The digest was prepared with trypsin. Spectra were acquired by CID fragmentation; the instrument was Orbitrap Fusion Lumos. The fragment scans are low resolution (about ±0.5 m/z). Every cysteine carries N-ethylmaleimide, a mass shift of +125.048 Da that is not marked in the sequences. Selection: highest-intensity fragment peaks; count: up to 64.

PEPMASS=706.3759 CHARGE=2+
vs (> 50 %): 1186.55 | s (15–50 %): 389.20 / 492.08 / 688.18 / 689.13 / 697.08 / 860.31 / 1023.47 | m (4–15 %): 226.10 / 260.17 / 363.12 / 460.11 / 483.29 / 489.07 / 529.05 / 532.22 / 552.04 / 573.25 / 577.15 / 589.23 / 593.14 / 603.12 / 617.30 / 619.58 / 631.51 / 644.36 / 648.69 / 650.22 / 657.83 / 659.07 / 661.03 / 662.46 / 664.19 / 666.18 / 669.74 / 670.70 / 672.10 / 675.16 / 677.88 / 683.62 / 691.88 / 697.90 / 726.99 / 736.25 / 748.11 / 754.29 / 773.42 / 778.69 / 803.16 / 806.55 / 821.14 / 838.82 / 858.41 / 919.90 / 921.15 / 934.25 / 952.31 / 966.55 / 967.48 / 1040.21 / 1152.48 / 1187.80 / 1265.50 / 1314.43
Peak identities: y2 = 260.17; y4 = 460.11; y5 = 573.25; y7 = 773.42; y8 = 860.31; y9 = 1023.47; y10 = 1186.55; y11^2 = 657.83; b2 = 226.10; b4 = 552.04; b8 = 952.31; b10 = 1152.48; b11 = 1265.50; y3 or b3 = 389.20; precursor-18^2 = 697.08
Proposed peptide: PQYYSTVIAEIK
Match probability: 99%
Monoisotopic mass: 1410.7395 Da | Matched intensity: 43% | Bonds covered: 9 of 11 | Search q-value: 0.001 | Observed mass: 1410.737 Da | Residues whose order the peaks leave open: T6-V7, A9-E10